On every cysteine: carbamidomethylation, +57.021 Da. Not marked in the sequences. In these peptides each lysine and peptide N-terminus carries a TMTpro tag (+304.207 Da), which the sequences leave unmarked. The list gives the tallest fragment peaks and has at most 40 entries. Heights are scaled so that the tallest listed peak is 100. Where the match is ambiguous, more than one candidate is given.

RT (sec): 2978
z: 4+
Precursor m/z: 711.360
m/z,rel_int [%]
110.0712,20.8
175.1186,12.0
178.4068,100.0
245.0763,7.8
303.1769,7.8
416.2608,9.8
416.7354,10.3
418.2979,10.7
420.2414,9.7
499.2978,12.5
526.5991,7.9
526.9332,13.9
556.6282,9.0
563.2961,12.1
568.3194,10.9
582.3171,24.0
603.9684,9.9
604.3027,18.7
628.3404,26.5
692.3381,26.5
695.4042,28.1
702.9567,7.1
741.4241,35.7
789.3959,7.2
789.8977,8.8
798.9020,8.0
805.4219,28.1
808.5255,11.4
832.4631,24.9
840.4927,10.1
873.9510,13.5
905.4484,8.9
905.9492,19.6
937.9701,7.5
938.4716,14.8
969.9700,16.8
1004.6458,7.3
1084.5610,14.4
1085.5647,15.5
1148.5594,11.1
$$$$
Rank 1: IYNHPPHPTM[Oxidation]SVDEVLEM[Oxidation]LQR (confidence 0.99)
Mods: oxidation on M10 and oxidation on M18 | Chemical formula: C118[13C]7H197N31[15N]2O38S2 | Protein: CCR4-NOT transcription complex subunit 1 (CNOT1, A5YKK6) | Residues the ladder does not order: Y2-N3, P5-H7, P8-V12
Fragment matches: Imm-H = 110.0712, y1 = 175.1186, internal DE = 245.0763, y2 = 303.1769, y3 = 416.2608, b4^2 = 416.7354, b1 = 418.2979, y4-64 = 499.2978, y4 = 563.2961, b7^2 = 582.3171, b13^3 = 603.9684, b13^3+i = 604.3027, y5-64 = 628.3404, y5 = 692.3381, b3 = 695.4042, y6-64 = 741.4241, b11-18^2 = 789.3959, b11-18^2+i = 789.8977, y6 = 805.4219, b4 = 832.4631, y7-64 = 840.4927, b13^2 = 905.4484, b14^2 = 969.9700, y9-64 = 1084.5610, y9-64+i = 1085.5647, y9 = 1148.5594

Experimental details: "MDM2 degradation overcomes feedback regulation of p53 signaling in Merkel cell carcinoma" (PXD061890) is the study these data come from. Sampled organism(s): Homo sapiens. Cleavage enzyme: trypsin. Measured on Orbitrap Fusion Lumos (HCD).